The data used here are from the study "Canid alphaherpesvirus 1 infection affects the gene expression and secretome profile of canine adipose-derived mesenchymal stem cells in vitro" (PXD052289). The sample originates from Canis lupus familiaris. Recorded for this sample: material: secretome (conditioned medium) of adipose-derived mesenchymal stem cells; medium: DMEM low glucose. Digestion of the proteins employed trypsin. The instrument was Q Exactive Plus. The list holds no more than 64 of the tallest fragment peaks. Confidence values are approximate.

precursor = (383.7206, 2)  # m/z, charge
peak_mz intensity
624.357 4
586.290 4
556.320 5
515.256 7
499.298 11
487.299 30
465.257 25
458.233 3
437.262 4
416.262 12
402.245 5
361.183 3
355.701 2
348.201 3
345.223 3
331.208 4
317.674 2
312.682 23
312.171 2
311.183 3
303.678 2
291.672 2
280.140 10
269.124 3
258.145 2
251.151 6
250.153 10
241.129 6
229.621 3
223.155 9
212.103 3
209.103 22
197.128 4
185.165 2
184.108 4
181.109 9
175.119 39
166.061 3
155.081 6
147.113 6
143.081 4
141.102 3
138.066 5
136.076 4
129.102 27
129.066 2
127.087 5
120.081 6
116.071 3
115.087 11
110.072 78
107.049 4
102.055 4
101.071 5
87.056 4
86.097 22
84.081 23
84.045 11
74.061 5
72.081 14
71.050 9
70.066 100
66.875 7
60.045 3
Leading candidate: AAHAAGIR 0.98
Chemical formula: C32H55N13O9 | Calculated monoisotopic mass: 765.4246 Da | Bond coverage: 6 of 7 | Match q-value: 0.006
Explained peaks:
immonium L/I	86.097
immonium H	110.072
a2	115.087
b2	143.081
y1	175.119
b3	280.140
y6²⁺	312.682
y3	345.223
y7²⁺	348.201
y4	416.262
y5	487.299
y6	624.357